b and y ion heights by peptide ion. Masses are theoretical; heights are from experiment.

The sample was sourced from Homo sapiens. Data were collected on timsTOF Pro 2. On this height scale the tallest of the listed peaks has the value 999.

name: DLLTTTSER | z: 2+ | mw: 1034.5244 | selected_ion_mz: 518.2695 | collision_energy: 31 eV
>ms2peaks
304.162	267 y2
342.202	566 b3
492.241	144 y4
593.289	641 y5
694.337	999 y6
807.421	721 y7
//

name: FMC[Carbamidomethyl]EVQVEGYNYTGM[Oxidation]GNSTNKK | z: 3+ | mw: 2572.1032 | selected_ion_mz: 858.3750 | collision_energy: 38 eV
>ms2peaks
279.116	484 b2
439.147	624 b3
476.729	617 y9^2+
527.253	652 y10^2+
568.189	523 b4
577.330	336 y5
665.806	687 y12^2+
667.258	457 b5
691.373	484 y6
747.338	558 y13^2+
748.395	340 y7
775.849	390 y14^2+
795.316	285 b6
840.370	429 y15^2+
889.904	535 y16^2+
894.385	129 b7
952.452	144 y9
953.934	999 y17^2+
1003.468	675 y18^2+
1023.427	242 b8
1053.499	359 y10
1067.989	632 y19^2+
1080.449	457 b9
1148.004	460 y20^2+
1213.525	472 y21^2+
1216.563	336 y11
1550.690	402 y14
//

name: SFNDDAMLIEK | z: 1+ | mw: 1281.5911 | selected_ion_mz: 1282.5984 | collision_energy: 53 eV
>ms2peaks
389.239	746 y3
464.178	976 b4
502.324	306 y4
579.205	705 b5
633.364	294 y5
650.242	999 b6
704.401	670 y6
781.282	858 b7
819.428	605 y7
894.366	588 b8
934.455	429 y8
1007.450	400 b9
1136.493	705 b10
//

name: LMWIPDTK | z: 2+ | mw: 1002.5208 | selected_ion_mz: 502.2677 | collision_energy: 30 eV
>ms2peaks
248.160	229 y2
460.240	999 y4
544.295	141 b4
573.324	303 y5
759.404	325 y6
890.444	126 y7
//

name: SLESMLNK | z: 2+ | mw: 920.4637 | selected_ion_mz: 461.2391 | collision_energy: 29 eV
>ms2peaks
261.156	234 y2
374.240	232 y3
505.280	275 y4
592.312	433 y5
721.355	999 y6
//

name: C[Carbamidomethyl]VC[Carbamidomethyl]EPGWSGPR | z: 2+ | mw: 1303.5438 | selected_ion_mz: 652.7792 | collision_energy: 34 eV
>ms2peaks
260.106	980 b2
416.225	488 y4
420.137	664 b3
549.180	999 b4
659.326	627 y6
756.379	916 y7
889.333	492 b7
1045.452	237 y9
1144.520	311 y10
//

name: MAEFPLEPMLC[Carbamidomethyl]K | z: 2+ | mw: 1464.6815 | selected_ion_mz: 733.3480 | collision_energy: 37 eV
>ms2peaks
307.143	999 y2
332.127	922 b3
648.321	815 y5
987.500	407 y8
1134.569	503 y9
//

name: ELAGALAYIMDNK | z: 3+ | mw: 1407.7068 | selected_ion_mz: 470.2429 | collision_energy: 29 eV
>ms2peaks
376.183	601 y3
392.189	717 y6^2+
442.230	620 b5
484.250	999 y8^2+
507.223	703 y4
555.314	995 b6
620.307	671 y5
783.371	412 y6
854.408	504 y7
//

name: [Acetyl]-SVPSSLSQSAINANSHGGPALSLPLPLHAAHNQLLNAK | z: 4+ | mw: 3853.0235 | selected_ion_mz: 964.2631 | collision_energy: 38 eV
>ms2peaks
413.203	944 b4
613.319	853 b6
686.420	840 y6
700.351	384 b7
713.899	512 y13^2+
818.968	999 y15^2+
828.410	914 b8
919.026	883 y17^2+
986.479	597 b10
1213.606	682 b12
1284.643	627 b13
//

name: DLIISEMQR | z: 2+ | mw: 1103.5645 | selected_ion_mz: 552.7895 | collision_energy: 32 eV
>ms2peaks
229.118	550 b2
342.202	560 b3
434.218	520 y3
455.286	290 b4
542.318	429 b5
563.261	716 y4
650.293	999 y5
763.377	864 y6
876.461	283 y7
//

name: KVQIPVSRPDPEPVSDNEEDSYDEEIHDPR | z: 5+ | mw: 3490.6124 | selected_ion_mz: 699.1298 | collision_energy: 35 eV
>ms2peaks
272.172	320 y2
387.199	70 y3
469.313	281 b4
560.827	999 b10^2+
587.262	534 y9^2+
630.778	442 y10^2+
637.342	161 y5
673.875	515 b12^2+
688.292	623 y11^2+
752.813	620 y12^2+
766.384	220 y6
872.965	437 b16^2+
//